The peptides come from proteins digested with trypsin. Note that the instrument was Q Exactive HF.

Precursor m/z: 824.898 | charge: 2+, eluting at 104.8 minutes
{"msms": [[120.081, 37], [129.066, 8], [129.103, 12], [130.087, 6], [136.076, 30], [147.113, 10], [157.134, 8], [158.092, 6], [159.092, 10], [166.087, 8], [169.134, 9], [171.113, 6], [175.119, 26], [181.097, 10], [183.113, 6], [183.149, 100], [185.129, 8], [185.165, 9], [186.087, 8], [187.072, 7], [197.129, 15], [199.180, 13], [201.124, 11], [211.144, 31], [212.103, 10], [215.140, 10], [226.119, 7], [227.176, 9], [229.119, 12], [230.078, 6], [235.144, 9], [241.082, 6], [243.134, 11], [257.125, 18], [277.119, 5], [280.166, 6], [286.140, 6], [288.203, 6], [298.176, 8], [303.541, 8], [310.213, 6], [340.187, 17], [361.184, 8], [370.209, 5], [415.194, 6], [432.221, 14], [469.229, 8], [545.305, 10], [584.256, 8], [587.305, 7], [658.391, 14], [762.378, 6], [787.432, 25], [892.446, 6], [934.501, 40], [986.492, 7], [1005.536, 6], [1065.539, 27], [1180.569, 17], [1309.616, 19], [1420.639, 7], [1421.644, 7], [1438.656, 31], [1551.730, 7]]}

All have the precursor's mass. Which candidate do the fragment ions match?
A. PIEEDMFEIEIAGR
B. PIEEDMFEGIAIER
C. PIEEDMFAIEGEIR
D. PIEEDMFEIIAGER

D
Number of matched b and y ions: 14 for A, 13 for B, 13 for C and 16 for D.

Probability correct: 99%
Interpreted peaks: {"y1+": 175.12, "y3+": 361.18, "y4+": 432.22, "y5+": 545.31, "y6+": 658.39, "y7+": 787.43, "y8+": 934.50, "y9+": 1065.54, "y10+": 1180.57, "y11+": 1309.62, "y12+": 1438.66, "y13+": 1551.73, "b2+": 211.14, "b3+": 340.19, "b4+": 469.23, "b5+": 584.26, "y1-NH3+": 158.09, "y4-NH3+": 415.19, "y12-H2O+": 1420.64, "a2+": 183.15, "internal AG": 129.07, "internal IA-CO": 157.13, "internal IA": 185.13, "internal GE": 187.07, "internal II-CO": 199.18, "internal IE-CO": 215.14, "internal II": 227.18, "internal IE": 243.13, "internal FE": 277.12, "Imm-F": 120.08, "y12-H2O+ isotope": 1421.64}